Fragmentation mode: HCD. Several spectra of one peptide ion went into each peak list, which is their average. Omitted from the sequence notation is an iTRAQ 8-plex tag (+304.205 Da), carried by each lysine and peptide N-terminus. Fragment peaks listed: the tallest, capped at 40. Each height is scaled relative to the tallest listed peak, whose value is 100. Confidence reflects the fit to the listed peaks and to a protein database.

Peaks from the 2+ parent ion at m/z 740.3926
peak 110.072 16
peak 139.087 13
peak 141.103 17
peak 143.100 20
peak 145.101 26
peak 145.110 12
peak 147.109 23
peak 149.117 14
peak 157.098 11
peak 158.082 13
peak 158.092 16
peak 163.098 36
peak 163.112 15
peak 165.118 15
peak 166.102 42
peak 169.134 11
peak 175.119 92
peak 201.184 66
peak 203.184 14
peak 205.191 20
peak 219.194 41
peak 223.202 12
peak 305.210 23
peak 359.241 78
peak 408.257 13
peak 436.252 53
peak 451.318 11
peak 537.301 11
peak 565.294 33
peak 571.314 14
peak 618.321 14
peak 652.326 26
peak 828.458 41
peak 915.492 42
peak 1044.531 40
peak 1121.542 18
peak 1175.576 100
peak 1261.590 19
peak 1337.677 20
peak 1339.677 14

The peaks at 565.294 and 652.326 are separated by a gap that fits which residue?
The residue matching the gap of 87.032 is serine (S), residue mass 87.032.

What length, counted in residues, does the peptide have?
Peptide length = 11 residues.

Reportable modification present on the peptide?
No modification to report.

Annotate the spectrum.
y1: 175.119
y3: 359.241
b1: 436.252
y9: 915.492
y8: 828.458
y10: 1044.531
b2: 565.294
b3: 652.326
whole tag: 305.210
b8: 1121.542
y1-NH3: 158.092
y6: 618.321
a1: 408.257
a2: 537.301

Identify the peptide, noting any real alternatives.
MESPLGSDLAR [confident]

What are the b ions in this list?
b1, b2, b3 and b8.